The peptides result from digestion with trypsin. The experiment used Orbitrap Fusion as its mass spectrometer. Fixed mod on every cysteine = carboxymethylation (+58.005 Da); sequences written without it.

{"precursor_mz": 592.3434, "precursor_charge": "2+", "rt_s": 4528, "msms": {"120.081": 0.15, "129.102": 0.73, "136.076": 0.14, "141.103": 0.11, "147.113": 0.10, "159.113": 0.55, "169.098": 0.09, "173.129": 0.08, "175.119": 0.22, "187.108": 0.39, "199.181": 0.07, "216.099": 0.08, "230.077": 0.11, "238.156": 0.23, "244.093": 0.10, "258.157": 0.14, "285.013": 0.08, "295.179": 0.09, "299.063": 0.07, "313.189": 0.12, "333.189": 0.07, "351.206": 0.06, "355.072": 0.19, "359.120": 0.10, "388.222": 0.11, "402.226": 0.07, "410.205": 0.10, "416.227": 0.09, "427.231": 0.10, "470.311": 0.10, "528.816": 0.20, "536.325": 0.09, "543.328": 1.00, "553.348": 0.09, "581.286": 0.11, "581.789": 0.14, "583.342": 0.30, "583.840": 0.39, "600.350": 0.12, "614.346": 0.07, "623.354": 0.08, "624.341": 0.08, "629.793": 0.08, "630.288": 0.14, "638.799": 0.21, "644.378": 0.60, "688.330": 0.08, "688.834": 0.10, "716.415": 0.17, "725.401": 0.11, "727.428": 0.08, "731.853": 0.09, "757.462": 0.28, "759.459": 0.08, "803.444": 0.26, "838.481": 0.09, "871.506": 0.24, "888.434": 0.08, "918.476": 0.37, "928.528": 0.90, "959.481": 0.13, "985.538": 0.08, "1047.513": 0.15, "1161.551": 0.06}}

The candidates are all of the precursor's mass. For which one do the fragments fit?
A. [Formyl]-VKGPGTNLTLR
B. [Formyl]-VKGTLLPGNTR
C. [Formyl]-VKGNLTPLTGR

The peptide is [Formyl]-VKGNLTPLTGR (C). Looking at matched b and y ions, we get 5 for A, 5 for B and 10 for C.

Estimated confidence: 90%
Fragment assignments: 175.119 -> y_1; 333.189 -> y_3; 543.328 -> y_5; 644.378 -> y_6; 757.462 -> y_7; 871.506 -> y_8; 928.528 -> y_9; 528.816 -> y_10(2+); 313.189 -> b_3; 427.231 -> b_4; 238.156 -> b_2-H2O; 295.179 -> b_3-H2O; 410.205 -> b_4-NH3; 623.354 -> b_6-H2O; 624.341 -> b_6-NH3; 583.342 -> prec-H2O(2+); 583.840 -> prec-H2O(2+) 13C